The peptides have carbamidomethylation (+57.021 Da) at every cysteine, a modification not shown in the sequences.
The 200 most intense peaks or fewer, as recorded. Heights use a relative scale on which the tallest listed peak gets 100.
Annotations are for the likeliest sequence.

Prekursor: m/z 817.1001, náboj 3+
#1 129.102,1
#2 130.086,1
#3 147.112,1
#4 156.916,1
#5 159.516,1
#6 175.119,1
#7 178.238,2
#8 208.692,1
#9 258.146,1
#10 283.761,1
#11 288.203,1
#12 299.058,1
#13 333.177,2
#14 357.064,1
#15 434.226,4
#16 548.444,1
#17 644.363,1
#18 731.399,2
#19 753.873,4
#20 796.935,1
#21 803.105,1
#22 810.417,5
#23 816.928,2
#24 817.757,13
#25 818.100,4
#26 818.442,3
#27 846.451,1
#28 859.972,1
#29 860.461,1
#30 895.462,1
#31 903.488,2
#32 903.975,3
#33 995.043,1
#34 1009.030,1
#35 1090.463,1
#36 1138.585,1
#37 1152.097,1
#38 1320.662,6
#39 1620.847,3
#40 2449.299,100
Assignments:
147.112: y_1
333.177: y_3
434.226: y_4
644.363: y_6
731.399: y_7
1320.662: b_12
753.873: b_13 2+
810.417: b_14 2+
1152.097: b_21 2+
129.102: y_1-H2O
130.086: y_1-NH3
258.146: y_2-H2O
1138.585: y_21-NH3 2+
Match: RARPQPTPASEEWLVSPITGEK
Assignment confidence: very likely
PTMs: none
Calculated mass: 2448.2761 Da
Precursor error: +1.0 ppm
Backbone bonds with an ion: 8 of 21
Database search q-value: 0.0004

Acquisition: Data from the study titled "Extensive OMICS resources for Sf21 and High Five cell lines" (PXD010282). Species listed for the study: Spodoptera frugiperda and Trichoplusia ni. Experimental condition: strain: High Five; material: cells; extract: tryptic peptides, high pH reversed-phase prefractionated; method: MaxQuant Andromeda peak list, HCD FTMS. Proteins were subjected to digestion with trypsin. Multiply charged fragments may be listed at their singly charged m/z, since the data were charge-deconvoluted.